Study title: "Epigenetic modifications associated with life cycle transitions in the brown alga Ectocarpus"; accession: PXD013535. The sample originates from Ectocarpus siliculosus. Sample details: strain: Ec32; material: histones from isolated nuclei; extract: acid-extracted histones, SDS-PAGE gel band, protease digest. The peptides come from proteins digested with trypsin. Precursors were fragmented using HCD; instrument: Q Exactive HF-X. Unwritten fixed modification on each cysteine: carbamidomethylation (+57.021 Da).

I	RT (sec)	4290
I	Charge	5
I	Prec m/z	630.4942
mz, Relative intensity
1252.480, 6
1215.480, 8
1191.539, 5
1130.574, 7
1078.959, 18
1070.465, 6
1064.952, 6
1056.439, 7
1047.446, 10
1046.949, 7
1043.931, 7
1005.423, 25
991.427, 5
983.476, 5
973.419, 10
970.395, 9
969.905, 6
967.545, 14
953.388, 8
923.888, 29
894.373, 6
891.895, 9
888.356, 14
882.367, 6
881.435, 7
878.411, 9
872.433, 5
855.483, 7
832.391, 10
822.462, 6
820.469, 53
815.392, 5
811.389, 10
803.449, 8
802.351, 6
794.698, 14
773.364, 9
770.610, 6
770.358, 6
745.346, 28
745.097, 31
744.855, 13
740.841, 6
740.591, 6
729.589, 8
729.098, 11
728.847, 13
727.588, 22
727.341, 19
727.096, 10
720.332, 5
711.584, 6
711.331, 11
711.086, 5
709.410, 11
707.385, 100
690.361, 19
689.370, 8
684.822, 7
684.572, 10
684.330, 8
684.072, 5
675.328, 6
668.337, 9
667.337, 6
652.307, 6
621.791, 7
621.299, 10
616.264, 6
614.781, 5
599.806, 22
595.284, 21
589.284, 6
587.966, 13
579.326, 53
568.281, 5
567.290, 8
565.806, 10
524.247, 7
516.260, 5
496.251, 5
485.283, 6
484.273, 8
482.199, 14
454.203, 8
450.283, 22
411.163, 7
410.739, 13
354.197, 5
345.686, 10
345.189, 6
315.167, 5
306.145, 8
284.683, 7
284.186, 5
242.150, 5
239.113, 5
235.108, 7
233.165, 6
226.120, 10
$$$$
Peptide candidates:
- ATAGDTHLGGEDFDNRM(+15.99)VDYFLQEFKR (confidence 0.90)
PTMs: oxidation on M17 | Chemical formula: C137H202N38O46S | Theoretical neutral mass: 3147.4356 Da | Intensity explained: 37% | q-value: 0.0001 | Protein match: Molecular chaperones HSP70/HSC70, HSP70 superfamily (HSP, D8LI58) | Position in protein: 271-297 | Residues the ladder does not order: A1-H7, G9-D12, F13-D14, N15-D19, F25-R27
Annotation: {"b3-H2O": 226.120, "y5-H2O^2": 345.189, "y5-NH3^2": 345.686, "y5^2": 354.197, "y6^2": 410.739, "internal GDTH": 411.163, "y3": 450.283, "y7^2": 484.273, "y8^2": 565.806, "y4": 579.326, "y13^3": 587.966, "y15^3": 675.328, "y5-H2O": 689.370, "y5-NH3": 690.361, "y5": 707.385, "y19^3": 794.698, "y6-NH3": 803.449, "y6": 820.469, "y20^3": 832.391, "y13-H2O^2": 872.433, "y13^2": 881.435, "b17-NH3^2": 894.373, "y7": 967.545, "y19^2": 1191.539}